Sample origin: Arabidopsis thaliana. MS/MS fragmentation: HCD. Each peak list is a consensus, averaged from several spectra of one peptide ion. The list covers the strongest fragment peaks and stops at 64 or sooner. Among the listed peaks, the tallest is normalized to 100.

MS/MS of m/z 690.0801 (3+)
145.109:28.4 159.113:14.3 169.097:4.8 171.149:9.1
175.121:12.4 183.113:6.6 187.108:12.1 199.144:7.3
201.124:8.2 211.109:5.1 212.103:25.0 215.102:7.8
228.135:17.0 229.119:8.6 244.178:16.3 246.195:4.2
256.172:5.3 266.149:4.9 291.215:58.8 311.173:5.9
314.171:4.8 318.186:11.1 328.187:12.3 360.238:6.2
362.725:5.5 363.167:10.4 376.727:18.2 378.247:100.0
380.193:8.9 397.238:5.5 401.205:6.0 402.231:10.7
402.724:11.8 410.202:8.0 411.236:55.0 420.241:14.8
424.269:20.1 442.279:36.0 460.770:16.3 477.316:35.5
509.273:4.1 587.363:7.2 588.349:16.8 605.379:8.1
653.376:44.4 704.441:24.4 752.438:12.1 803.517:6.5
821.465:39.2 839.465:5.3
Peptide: (+144.10)-VPTPNVSVVDLVVQVSK(+144.10)
Confidence in the match: very strong, 99%
Molecular formula: C88[13C]6H162N22[15N]2O27; Intensity explained: 75%; Cleavages seen: 11 of 16; Order not shown by the fragments: P2-T3, P4-N5, V8-L11
Identified fragments: 145.109 is intact tag, 159.113 is internal VS-28, 169.097 is internal VS-18, 171.149 is internal VV-28, 187.108 is internal VS, 199.144 is internal VV, 201.124 is internal DL-28, 212.103 is internal PN, 215.102 is internal VD, 228.135 is internal VQ, 229.119 is internal DL, 244.178 is b1, 291.215 is y1, 311.173 is internal PNV, 314.171 is internal VVD, 328.187 is internal VDL, 360.238 is y2-18, 378.247 is y2, 401.205 is internal SVVD, 410.202 is internal PTPN, 424.269 is b3-18, 442.279 is b3, 477.316 is y3, 509.273 is internal PTPNV, 587.363 is y4-18, 588.349 is y4-17, 605.379 is y4, 653.376 is b5, 704.441 is y5, 752.438 is b6, 803.517 is y6, 821.465 is b7-18, 839.465 is b7